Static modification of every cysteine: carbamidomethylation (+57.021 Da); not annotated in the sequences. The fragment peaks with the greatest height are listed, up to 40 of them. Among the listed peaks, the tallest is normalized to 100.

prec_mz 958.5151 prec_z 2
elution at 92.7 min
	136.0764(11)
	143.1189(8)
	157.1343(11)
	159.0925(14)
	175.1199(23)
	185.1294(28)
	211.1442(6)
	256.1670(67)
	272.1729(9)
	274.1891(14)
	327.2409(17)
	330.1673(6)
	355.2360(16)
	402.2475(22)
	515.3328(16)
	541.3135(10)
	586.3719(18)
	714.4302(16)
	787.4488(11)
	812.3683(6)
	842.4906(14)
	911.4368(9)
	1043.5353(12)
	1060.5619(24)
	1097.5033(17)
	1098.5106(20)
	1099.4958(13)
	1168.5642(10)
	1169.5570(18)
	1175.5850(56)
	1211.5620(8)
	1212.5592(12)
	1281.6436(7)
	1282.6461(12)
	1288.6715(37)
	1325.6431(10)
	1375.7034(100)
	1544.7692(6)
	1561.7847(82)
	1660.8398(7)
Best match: ALAVWSLDW(diox)QQALQVR (high, 90%)
Elemental formula: C87H134N24O25
Calculated monoisotopic mass: 1914.9952 Da
Bond coverage: 14 of 15
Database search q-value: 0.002
Protein match: Guanine nucleotide-binding protein subunit beta-like protein 1 (GNB1L, Q9BYB4)
Residues: 231-246
Residues whose order the peaks leave open: A1-L2
Peaks accounted for: 175.1199 = y1 | 274.1891 = y2 | 402.2475 = y3 | 515.3328 = y4 | 586.3719 = y5 | 714.4302 = y6 | 842.4906 = y7 | 1060.5619 = y8 | 1175.5850 = y9 | 1288.6715 = y10 | 1375.7034 = y11 | 1561.7847 = y12 | 1660.8398 = y13 | 185.1294 = b2 | 256.1670 = b3 | 355.2360 = b4 | 541.3135 = b5 | 1043.5353 = y8-NH3 | 1544.7692 = y12-NH3 | 157.1343 = a2 | 327.2409 = a4 | 159.0925 = immonium W

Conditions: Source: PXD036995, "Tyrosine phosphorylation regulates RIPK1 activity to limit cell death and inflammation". The biological source of the sample is Homo sapiens. The sample: strain: HEK293T; material: cells; genotype: overexpression of Flag-tagged human RIPK1; treatment: anti-Flag pull-down of Flag-RIPK1; extract: anti-Flag immunoprecipitate, in-gel tryptic digest. The proteins were cleaved with trypsin. Instrument = Orbitrap Fusion; fragmentation = HCD.